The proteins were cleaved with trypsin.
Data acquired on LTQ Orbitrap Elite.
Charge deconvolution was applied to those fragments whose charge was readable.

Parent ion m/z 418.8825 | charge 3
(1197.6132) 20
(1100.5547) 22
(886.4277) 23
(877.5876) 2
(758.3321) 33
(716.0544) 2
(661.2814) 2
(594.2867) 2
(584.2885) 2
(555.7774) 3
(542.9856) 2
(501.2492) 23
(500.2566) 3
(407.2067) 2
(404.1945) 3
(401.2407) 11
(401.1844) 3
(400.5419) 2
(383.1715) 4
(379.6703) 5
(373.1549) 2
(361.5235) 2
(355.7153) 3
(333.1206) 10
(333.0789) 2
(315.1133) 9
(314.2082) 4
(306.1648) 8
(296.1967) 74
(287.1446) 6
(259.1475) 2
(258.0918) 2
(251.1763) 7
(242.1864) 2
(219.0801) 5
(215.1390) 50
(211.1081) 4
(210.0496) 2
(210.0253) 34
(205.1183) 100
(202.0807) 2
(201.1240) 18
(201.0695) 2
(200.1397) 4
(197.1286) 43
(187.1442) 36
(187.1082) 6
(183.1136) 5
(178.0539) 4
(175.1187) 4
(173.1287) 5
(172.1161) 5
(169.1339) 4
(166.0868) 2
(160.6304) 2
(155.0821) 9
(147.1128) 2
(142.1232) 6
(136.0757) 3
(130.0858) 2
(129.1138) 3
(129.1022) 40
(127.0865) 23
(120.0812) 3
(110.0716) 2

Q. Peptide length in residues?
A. 11 residues.

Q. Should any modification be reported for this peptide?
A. Yes. Modification entry: carbamidomethylation on C7 and carbamidomethylation on C10.

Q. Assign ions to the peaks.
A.
127.0865	a2
129.1022	y1-H2O
130.0858	y1-NH3
147.1128	y1
155.0821	b2
379.6703	y6 2+
404.1945	y3
500.2566	y8 2+
501.2492	y4
661.2814	y5
758.3321	y6
886.4277	y7
1100.5547	y9
1197.6132	y10

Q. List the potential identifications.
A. GPTIKPC(+57.02)PPC(+57.02)K
Conf.: 0.99

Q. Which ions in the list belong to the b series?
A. b2.